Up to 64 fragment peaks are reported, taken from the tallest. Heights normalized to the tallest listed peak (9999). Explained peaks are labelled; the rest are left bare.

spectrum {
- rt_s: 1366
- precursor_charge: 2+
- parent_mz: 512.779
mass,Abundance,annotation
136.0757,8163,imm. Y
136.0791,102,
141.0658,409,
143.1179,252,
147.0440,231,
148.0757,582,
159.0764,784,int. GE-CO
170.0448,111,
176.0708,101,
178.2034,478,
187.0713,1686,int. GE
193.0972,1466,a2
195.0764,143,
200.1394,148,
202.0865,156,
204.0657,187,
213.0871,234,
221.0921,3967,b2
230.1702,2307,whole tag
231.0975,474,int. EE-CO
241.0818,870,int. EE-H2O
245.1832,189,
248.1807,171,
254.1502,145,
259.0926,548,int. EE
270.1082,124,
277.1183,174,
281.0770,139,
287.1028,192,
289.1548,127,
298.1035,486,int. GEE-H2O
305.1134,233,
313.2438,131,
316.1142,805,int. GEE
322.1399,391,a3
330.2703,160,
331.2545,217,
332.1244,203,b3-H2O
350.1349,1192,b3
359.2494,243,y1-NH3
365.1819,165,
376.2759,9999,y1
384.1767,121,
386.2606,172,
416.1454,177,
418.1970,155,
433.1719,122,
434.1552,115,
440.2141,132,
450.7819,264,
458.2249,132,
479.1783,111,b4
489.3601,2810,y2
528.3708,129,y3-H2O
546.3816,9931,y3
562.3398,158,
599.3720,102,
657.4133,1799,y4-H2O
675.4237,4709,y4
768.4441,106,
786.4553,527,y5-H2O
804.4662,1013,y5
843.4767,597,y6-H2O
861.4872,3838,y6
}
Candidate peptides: {"YGEEGLK(tmt)": "very strong"}
PTMs: a TMT 6/10/11-plex tag on K7; Monoisotopic mass: 1023.5440 Da; Explained intensity: 89%; Bond coverage: 6 of 6; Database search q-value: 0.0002; Order taken from the database: none

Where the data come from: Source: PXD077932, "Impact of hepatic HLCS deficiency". Sample: Mus musculus. Sample details: run type: fraction series; material: liver; genotype: Hlcs floxed; time: 24 h fasted; tmt mix: eGFP-injected control and iCre-injected Hlcs liver knockout; fraction: 2. enzyme=trypsin. Mass spectrometer Orbitrap Fusion Lumos, fragmentation HCD.